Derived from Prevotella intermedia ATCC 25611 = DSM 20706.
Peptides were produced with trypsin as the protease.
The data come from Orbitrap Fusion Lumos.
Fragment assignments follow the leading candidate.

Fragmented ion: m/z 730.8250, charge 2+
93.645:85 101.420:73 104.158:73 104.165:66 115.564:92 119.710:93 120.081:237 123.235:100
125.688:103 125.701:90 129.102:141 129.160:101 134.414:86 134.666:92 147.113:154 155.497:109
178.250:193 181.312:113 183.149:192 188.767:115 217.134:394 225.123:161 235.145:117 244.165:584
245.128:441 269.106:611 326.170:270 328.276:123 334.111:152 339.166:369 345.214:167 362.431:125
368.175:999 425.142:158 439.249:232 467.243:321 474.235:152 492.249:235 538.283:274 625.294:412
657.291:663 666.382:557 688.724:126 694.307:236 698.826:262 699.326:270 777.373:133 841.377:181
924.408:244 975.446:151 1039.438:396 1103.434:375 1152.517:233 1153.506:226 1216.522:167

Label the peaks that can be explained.
147.113 [y1 +K], 244.165 [y2 +P], 345.214 [y3 +T], 492.249 [y4 +M(+15.99)], 694.307 [y6 +SD], 841.377 [y7 +F], 1103.434 [y9 +DM(+15.99)], 1216.522 [y10 +L], 657.291 [y11^2+ +P], 245.128 [b2 +FP], 129.102 [y1-18], 474.235 [y4-18], 777.373 [y7-64], 924.408 [y8-64], 1039.438 [y9-64], 1152.517 [y10-64], 625.294 [y11-64^2+], 217.134 [a2], 698.826 [precursor-64^2+], 326.170 [int(PLD)], 120.081 [Imm-F], 699.326 [precursor-64^2+ isotope]

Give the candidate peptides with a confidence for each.
FPLDM(+15.99)FSDM(+15.99)TPK
Conf.: 99%

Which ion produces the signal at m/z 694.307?
Identity of m/z 694.307: y6 - the last 6 residues (SDMTPK), charge 1+.

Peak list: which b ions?
b2.

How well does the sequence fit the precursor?
The calculated m/z is 730.8254, so the error is -0.6 ppm.